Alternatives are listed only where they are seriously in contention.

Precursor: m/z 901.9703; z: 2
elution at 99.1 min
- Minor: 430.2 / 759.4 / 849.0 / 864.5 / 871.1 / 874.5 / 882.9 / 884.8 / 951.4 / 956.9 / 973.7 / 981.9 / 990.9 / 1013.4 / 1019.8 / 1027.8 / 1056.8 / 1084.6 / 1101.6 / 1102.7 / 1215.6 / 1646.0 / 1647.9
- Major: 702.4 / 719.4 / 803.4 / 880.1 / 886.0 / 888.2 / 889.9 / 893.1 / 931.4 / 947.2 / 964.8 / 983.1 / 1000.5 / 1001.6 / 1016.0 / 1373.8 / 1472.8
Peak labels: 719.4 -> y6, 1000.5 -> y9, 1101.6 -> y10, 1215.6 -> y11, 1373.8 -> y13, 1472.8 -> y14, 430.2 -> b2, 702.4 -> b5, 803.4 -> b6, 1084.6 -> b9, 893.1 -> parent-H2O++, 1001.6 -> y9 13C
Proposed peptides:
1. [TMT6plex]-TVGTNTPPSPGFGWR	90%
Mods: a TMT 6/10/11-plex tag on the N-terminus | Calculated mass: 1801.9314 Da | Share of listed intensity explained: 38% | Bonds covered: 6 of 14 | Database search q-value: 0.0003 | Protein match: Tensin-1 (TNS1, Q9HBL0) | Taxon: Homo sapiens

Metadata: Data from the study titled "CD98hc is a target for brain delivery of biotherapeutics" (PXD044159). Sample source (organism): Homo sapiens. Digestion enzyme: trypsin. Precursors were fragmented using CID; instrument: Orbitrap Fusion. Fragment masses are of low resolution, good to about 0.5 m/z.